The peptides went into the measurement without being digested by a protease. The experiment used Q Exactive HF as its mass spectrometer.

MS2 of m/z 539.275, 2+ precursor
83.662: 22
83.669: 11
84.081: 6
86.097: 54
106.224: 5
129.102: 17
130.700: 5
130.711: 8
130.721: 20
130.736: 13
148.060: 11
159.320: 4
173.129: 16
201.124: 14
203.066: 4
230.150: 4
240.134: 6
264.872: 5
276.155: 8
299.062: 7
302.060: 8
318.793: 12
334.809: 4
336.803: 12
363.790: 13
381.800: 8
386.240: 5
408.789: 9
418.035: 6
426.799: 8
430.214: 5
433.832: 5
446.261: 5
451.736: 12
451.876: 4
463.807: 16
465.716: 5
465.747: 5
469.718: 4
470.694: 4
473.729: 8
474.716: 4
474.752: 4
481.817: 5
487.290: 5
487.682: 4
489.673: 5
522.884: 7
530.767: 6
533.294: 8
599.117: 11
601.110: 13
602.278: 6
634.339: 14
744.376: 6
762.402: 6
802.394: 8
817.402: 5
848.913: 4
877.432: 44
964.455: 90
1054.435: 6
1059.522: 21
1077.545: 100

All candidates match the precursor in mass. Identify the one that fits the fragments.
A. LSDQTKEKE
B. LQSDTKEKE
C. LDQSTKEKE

Best fit: A
Tally of matched b and y ions: 10 for A, 7 for B and 7 for C.

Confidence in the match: high
Labelled peaks: 1077.545 = precursor, 964.455 = y8, 86.097 = Imm-L/I, 877.432 = y7, 173.129 = a2, 201.124 = b2, 634.339 = y5, 148.060 = y1, 533.294 = y4, 276.155 = y2, 473.729 = y8-H2O++, 802.394 = b7, 530.767 = precursor-NH3++, 84.081 = Imm-K-NH3, 762.402 = y6, 465.747 = b8++, 386.240 = internal KEK, 487.290 = internal TKEK, 430.214 = y7-H2O++